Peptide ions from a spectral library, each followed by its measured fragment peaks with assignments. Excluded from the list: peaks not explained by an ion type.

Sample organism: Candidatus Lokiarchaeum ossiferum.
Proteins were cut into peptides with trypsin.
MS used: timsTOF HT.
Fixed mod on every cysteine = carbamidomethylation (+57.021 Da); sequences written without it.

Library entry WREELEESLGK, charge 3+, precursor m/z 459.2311
533.291,100 = y5
601.275,97 = b4
714.356,49 = b5
662.331,40 = y6
472.228,23 = b3
317.217,19 = y3
595.811,19 = y10 2+ isotope
404.256,18 = y4
595.306,14 = y10 2+
644.329,13 = y6-H2O
584.240,13 = b4-NH3
586.300,13 = y10-H2O 2+
Confidence: 99%